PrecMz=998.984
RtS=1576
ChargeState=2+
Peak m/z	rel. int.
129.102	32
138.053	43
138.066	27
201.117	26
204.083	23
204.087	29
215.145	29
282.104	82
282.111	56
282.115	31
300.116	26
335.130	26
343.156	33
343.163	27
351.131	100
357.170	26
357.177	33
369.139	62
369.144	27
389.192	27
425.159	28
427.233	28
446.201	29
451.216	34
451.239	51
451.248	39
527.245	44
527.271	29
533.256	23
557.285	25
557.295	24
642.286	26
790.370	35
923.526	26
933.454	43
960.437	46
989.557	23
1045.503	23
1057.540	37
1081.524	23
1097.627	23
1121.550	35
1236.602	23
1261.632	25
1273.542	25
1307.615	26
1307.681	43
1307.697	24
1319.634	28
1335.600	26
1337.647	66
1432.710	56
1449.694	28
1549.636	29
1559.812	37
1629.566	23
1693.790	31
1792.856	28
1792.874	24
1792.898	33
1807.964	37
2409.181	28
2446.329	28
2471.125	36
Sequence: DPSSPQYGKYLTLENVAD (confidence 90%)
Explained intensity: 24%
Bonds covered: 7 of 17
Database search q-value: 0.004
From protein: Tripeptidyl-peptidase 1 (TPP1, O14773)
Residues: 70-87
Organism: Homo sapiens
Stretches of unproven order: D1-S3, S4-K9, Y10-L11, L13-E14, A17-D18
Matched peaks:
282.111	b3-H2O
300.116	b3
357.177	int. LEN
369.139	b4-H2O
446.201	int. PQYG
790.370	b14²⁺
960.437	b9
1236.602	b11
1319.634	b12-H2O
1337.647	b12
1432.710	b13-H2O
1693.790	b15
1792.874	b16

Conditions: The sample was obtained from Homo sapiens. Sample details: run type: fraction series; strain: IHW09072; material: HLA-homozygous B lymphoblastoid cells; medium: RPMI with 15% fetal bovine serum and sodium pyruvate; extract: HLA-DQ-bound peptides (SPVL3 antibody affinity eluate); fraction: RP-HPLC fraction 22. Protease treatment was omitted before the peptides were measured. MS/MS acquired on TripleTOF 5600.